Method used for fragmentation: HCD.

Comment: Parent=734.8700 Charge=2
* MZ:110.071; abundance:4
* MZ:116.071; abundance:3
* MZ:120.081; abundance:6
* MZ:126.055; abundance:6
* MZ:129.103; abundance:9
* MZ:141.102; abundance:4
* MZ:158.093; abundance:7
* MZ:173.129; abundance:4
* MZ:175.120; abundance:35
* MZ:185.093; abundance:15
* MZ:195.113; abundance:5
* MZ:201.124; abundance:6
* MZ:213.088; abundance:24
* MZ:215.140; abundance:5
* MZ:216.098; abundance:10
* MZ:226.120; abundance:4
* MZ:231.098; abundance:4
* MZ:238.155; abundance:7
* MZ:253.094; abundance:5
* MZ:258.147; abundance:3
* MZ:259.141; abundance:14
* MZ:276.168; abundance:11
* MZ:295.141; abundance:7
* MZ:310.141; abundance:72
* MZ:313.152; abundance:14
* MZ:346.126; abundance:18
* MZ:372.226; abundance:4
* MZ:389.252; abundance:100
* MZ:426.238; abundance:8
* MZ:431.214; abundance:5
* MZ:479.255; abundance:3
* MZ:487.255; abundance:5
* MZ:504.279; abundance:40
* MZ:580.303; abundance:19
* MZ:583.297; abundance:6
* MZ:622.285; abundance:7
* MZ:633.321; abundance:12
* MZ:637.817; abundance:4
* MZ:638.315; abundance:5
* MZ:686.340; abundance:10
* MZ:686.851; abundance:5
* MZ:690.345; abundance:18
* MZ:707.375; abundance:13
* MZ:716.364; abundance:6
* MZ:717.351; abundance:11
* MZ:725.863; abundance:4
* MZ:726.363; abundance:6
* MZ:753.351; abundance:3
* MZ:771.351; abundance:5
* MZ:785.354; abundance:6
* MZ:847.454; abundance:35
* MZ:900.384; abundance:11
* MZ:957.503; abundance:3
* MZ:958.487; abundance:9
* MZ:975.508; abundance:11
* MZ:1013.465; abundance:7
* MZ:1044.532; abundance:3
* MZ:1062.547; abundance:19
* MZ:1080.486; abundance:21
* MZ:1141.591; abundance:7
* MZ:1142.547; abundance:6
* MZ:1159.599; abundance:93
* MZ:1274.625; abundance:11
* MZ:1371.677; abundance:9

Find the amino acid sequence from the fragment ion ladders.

Neutral precursor mass: 1467.725 Da, from m/z 734.8700 at charge 2+.

Stepping through the y ions from the C-terminus, beginning from water plus a proton (19.018):
y1 175.120: +156.102 = R
y2 276.168: +101.048 = T
y3 389.252: +113.084 = L/I
y4 504.279: +115.027 = D
y5 633.321: +129.042 = E
y7 847.454: +214.133 = a gap that fits L/I + T (order open)
y8 975.508: +128.054 = Q
y9 1062.547: +87.039 = S
y10 1159.599: +97.052 = P
y11 1274.625: +115.026 = D
y12 1371.677: +97.052 = P
Last y -> MH+ (whole peptide): 97.06 = P

b ions read from the N-terminal end; the starting point is a proton (1.007):
b2 195.113: +194.106 = perhaps P + P
b3 310.141: +115.028 = D
b ion 622.285: +312.144 = an unassigned stretch
b ion 1080.486: +458.201 = an unassigned stretch
The last b ion falls 370.24 short of MH+ minus water, which corresponds to an unassigned stretch

What the steps support is PPDPSQ{214.133}EDLTR; they leave the rest open. Read L as L or I.

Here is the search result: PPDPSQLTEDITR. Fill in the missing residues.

LT accounts for the 214.133 gap (calc. 214.132).
The peptide's calculated mass is 1467.721 Da.

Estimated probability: 0.99
Peak identities: 175.120 = y1; 276.168 = y2; 389.252 = y3; 504.279 = y4; 633.321 = y5; 847.454 = y7; 975.508 = y8; 1062.547 = y9; 1159.599 = y10; 580.303 = y10(2+); 1274.625 = y11; 637.817 = y11(2+); 1371.677 = y12; 686.340 = y12(2+); 195.113 = b2; 310.141 = b3; 622.285 = b6; 1080.486 = b10; 158.093 = y1-17; 259.141 = y2-17; 372.226 = y3-17; 487.255 = y4-17; 716.364 = y6-18; 957.503 = y8-18; 958.487 = y8-17; 479.255 = y8-18(2+); 1044.532 = y9-18; 1141.591 = y10-18; 725.863 = p-18(2+); 726.363 = p-17(2+); 185.093 = int PS; 213.088 = int PD; 215.140 = int LT; 216.098 = int SQ; 231.098 = int TE; 295.141 = int PSQ-18; 313.152 = int PSQ; 346.126 = int TED; 426.238 = int PSQL; 638.315 = int PDPSQL